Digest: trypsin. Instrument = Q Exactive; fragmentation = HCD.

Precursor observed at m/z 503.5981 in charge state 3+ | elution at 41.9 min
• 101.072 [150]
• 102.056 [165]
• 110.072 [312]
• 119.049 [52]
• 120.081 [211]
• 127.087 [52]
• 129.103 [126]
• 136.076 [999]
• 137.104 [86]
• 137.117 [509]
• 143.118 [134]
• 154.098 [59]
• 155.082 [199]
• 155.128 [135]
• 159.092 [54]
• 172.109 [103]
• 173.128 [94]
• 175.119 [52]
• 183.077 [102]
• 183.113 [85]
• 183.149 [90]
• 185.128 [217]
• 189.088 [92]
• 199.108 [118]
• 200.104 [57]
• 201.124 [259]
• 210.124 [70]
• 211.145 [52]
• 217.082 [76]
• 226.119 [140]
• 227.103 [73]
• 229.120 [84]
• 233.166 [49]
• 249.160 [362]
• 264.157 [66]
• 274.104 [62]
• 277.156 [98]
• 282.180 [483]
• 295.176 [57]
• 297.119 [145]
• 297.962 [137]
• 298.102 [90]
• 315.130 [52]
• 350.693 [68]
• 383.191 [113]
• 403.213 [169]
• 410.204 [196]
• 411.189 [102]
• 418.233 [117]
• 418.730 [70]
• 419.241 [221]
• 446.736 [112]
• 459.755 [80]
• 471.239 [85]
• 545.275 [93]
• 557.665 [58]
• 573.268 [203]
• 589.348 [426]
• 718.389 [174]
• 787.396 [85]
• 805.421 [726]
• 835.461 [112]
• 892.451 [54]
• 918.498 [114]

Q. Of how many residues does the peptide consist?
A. 13 residues long.

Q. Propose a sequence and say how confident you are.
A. QADLYISEGLHPR[+10.0083]
Conf.: 99%
Not ruled out: none in contention

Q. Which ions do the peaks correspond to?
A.
101.07 a1+
102.06 immonium E
110.07 immonium H
136.08 immonium Y
172.11 a2+
173.13 internal-IS-CO
183.08 b2-NH3+
183.11 internal-IS-H2O
185.13 y1+
189.09 internal-SE-CO
200.10 b2+
201.12 internal-IS
210.12 y3++
217.08 internal-SE
229.12 internal-DL
249.16 internal-LY-CO
274.10 internal-SEG
277.16 internal-LY
282.18 y2+
295.18 y5++
297.12 b3-H2O+
298.10 b3-NH3+
315.13 b3+
350.69 y6-H2O++
403.21 y7++
410.20 b4-H2O+
411.19 b4-NH3+
419.24 y3+
459.76 y8++
573.27 b5-H2O+
589.35 y5+
718.39 y6+
805.42 y7+
918.50 y8+